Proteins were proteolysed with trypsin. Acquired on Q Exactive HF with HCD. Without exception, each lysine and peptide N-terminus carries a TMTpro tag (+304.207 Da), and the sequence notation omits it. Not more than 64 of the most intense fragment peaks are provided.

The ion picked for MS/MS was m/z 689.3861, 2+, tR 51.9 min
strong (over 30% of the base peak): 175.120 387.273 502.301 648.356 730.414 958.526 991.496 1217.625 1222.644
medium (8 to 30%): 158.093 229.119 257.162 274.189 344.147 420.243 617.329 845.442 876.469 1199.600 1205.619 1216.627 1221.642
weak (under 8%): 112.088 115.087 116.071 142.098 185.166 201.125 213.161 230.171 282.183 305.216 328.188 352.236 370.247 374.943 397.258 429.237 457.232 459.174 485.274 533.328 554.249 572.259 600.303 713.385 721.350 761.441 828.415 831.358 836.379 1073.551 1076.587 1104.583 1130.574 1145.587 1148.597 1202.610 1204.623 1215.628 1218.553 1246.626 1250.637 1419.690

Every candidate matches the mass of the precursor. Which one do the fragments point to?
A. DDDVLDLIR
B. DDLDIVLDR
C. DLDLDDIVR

(C)
The counts of b and y ions that match are 3 for A, 7 for B and 15 for C.

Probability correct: 0.99
Marked peaks:
175.120	y1
274.189	y2
387.273	y3
502.301	y4
617.329	y5
730.414	y6
845.442	y7
958.526	y8
420.243	b1
533.328	b2
648.356	b3
761.441	b4
876.469	b5
991.496	b6
1104.583	b7
158.093	y1-NH3
257.162	y2-NH3
370.247	y3-NH3
485.274	y4-NH3
600.303	y5-NH3
713.385	y6-NH3
828.415	y7-NH3
1076.587	a7
185.166	int. IV-CO
201.125	int. LD-CO
213.161	int. IV
229.119	int. LD
328.188	int. DIV
344.147	int. DLD
457.232	int. LDLD
459.174	int. DLDD
112.088	immonium R-NH3
305.216	intact tag